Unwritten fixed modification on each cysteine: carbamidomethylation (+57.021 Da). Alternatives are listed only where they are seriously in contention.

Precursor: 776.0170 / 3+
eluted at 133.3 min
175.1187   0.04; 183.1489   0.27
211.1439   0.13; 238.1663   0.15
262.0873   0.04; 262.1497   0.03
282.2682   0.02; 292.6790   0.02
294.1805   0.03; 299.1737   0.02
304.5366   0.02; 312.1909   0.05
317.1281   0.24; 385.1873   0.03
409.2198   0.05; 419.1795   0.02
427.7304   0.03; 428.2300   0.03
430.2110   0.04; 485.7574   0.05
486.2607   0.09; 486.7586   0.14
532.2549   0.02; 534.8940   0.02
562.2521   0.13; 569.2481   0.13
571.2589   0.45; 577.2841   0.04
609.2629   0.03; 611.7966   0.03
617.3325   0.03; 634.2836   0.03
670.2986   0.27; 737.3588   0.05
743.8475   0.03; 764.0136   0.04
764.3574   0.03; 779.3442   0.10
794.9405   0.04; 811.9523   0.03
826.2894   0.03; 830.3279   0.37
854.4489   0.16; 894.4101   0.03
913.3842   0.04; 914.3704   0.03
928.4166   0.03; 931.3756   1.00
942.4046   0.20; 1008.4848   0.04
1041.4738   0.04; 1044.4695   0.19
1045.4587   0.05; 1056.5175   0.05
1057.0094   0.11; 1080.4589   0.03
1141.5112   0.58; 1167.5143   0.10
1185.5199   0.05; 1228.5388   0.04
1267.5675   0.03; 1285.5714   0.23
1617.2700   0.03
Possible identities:
* MGQLFSDYVGSPITCTCFSR | almost certain
Mods: only the fixed ones | Theoretical neutral mass: 2325.0228 Da | Intensity explained: 76% | Bond coverage: 16 of 19 | Protein match: WD repeat domain-containing protein 83 (WDR83, Q9BRX9) | Species: Homo sapiens | Precursor neutral mass: 2325.029 Da
Matched peaks:
931.3756  y(7)
1141.5112  y(9)
571.2589  y(9)++
830.3279  y(6)
670.2986  y(5)
183.1489  int PI-CO
317.1281  b(3)
1285.5714  y(11)
942.4046  b(8)
1044.4695  y(8)
569.2481  y(4)
211.1439  int PI
562.2521  y(9)-H2O++
779.3442  b(7)
1167.5143  b(11)-H2O
409.2198  y(3)
1185.5199  b(11)
312.1909  int PIT
1228.5388  y(10)
430.2110  b(4)
1041.4738  b(9)
175.1187  y(1)
577.2841  b(5)
262.0873  int TC
634.2836  y(11)-H2O++
1267.5675  y(11)-H2O
294.1805  int PIT-H2O
262.1497  y(2)
299.1737  int GQL

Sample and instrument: The sample comes from Homo sapiens. Sample details: strain: HEK293T; material: cells. The digest was prepared with trypsin. Fragmentation was carried out by HCD.